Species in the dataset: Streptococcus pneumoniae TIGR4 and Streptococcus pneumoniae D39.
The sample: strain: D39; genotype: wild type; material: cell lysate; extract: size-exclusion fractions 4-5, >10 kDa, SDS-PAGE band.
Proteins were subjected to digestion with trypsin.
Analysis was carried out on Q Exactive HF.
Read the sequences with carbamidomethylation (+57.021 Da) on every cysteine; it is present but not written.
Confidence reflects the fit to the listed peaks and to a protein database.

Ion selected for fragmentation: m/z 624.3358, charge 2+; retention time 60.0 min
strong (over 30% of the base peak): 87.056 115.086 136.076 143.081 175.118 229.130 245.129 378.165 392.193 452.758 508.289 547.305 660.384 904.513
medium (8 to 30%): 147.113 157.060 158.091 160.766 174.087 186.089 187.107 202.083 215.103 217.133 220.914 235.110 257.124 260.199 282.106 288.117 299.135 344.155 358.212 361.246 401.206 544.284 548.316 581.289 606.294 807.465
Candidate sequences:
1. AANSPFIGETLK, almost certain, 99%
Chemical formula: C56H90N14O18 | Precursor mass error: +1.0 ppm | Protein: Dihydroorotase (pyrC, Q97QN4) | Position in protein: 395-406 | Organism: Streptococcus pneumoniae | Precursor neutral mass: 1246.657 Da | Order not shown by the fragments: G8-E9
Peak assignments: immonium N = 87.056, a2 = 115.086, b2 = 143.081, y1 = 147.113, int AN-CO = 158.091, int NS-CO = 174.087, int AN = 186.089, int NS = 202.083, int PF-CO = 217.133, a3 = 229.130, int PF = 245.129, b3 = 257.124, y2 = 260.199, int GET = 288.117, int NSP = 299.135, b4 = 344.155, int PFI = 358.212, y3 = 361.246, int IGET = 401.206, y8++ = 452.758, y10-H2O++ = 544.284, y5 = 547.305, y6 = 660.384, y7 = 807.465, y8 = 904.513